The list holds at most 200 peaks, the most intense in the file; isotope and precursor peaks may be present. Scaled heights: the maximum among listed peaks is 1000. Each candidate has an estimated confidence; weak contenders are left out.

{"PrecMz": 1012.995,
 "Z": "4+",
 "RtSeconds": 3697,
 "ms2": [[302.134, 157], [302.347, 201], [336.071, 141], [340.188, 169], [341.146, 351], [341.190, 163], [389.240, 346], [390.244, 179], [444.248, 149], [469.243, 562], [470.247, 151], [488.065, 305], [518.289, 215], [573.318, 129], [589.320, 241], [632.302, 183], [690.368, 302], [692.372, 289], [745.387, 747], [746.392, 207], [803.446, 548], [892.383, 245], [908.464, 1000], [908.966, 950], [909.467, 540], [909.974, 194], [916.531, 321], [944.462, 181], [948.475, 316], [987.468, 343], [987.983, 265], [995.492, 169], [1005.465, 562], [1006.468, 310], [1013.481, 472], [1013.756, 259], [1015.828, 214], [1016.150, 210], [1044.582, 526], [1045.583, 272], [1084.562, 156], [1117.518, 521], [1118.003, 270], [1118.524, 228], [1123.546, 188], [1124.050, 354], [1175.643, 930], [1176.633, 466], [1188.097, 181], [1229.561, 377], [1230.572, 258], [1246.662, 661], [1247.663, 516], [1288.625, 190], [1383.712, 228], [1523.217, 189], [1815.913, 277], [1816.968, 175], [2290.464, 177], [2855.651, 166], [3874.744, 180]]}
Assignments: 389.24 is y3 +IEK, 518.29 is y4 +E, 589.32 is y5 +A, 690.37 is y6 +T, 803.45 is y7 +L, 916.53 is y8 +L, 1044.58 is y9 +Q, 1175.64 is y10 +M, 1246.66 is y11 +A, 1383.71 is y12 +H, 692.37 is y12²⁺, 1815.91 is y16, 908.46 is y16²⁺, 1123.55 is y20²⁺, 892.38 is b7, 1005.47 is b8 +L, 1117.52 is b19²⁺, 987.47 is b8-H2O, 302.13 is internal-TAE, 340.19 is internal-LPE, 341.15 is internal-PEN, 632.30 is internal-PENKY, 745.39 is internal-PENKYL, 390.24 is y3 M+1, 746.39 is internal-PENKYL M+1, 908.97 is y16²⁺ M+1, 909.47 is y16²⁺ M+2, 909.97 is y16²⁺ M+3, 1006.47 is b8 M+1, 1045.58 is y9 M+1, 1124.05 is y20²⁺ M+1, 1247.66 is y11 M+1
Match: MEPENKYLPELMAEKDSLDPSFTHAMQLLTAEIEK
Probability correct: 0.90
PTMs: none; Monoisotopic mass: 4047.9519 Da; Share of listed intensity explained: 65%; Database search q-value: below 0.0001; Protein: KH domain-containing, RNA-binding, signal transduction-associated protein 1 (KHDRBS1, Q07666); Residues: 97-131; Residues the ladder does not order: M1-Y7, P9-K15, D16-D19, P20-T23, I33-K35

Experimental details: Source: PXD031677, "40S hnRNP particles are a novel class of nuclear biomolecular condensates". The sample is from Homo sapiens. Protease used: trypsin.